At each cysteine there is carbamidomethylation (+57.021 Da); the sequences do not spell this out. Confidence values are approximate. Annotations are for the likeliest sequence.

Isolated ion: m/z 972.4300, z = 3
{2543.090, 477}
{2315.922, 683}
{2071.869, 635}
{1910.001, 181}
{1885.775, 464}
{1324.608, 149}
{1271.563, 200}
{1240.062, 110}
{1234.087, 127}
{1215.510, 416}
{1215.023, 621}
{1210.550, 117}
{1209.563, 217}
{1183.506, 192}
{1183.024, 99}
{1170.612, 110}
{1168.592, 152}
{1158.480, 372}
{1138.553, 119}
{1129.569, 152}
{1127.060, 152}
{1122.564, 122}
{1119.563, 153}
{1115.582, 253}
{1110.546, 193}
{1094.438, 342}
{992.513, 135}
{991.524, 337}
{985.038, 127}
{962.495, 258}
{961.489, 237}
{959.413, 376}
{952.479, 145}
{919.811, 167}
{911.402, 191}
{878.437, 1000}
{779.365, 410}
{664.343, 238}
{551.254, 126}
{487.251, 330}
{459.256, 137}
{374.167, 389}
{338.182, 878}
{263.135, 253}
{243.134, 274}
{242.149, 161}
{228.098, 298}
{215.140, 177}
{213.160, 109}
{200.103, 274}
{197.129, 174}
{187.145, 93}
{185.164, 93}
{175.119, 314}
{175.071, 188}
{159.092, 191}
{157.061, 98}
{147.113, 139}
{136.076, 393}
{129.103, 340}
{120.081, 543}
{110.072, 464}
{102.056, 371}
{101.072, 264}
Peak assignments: y1+ = 175.119; y2+ = 338.182; y7+ = 959.413; y9+ = 1209.563; y15+ = 1885.775; y16+ = 2071.869; y18+ = 2315.922; y18++ = 1158.480; y19++ = 1215.023; y20++ = 1271.563; b2+ = 175.071; b4+ = 374.167; b5+ = 487.251; y19-CH4SO++ = 1183.024; b2-H2O+ = 157.061; b3-H2O+ = 228.098; a5+ = 459.256; internal-AQ = 200.103; internal-LE-CO = 215.140; internal-QL = 242.149; internal-LE = 243.134; immonium Q = 101.072; immonium E = 102.056; immonium H = 110.072; immonium F = 120.081; immonium Y = 136.076; immonium W = 159.092
Leading candidate: SSAQLLEDWGM[Oxidation]EDIDHIFTEEDYR
Posterior probability: 90%
Other possibilities: -
Modified residues: oxidation on M11 | Molecular formula: C126H183N31O47S | Share of listed intensity explained: 54% | Cleavages seen: 10 of 23 | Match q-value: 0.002 | From protein: Chromodomain-helicase-DNA-binding protein 4 (CHD4, A0A8V0ZGB8) | Protein positions: 143-166

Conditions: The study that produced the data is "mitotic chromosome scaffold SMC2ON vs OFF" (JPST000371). The sample was taken from Gallus gallus. The study compares the protein composition of mitotic chromosome scaffolds from chicken cells with the condensin subunit SMC2 switched on or off. It uses SILAC labelling so that both conditions are mixed and quantified within the same runs. Recorded for this sample: material: mitotic chromosome scaffold; silac mix: SMC2 on versus SMC2 off. The sample was digested using trypsin. What were the spectra measured on? LTQ Orbitrap Velos.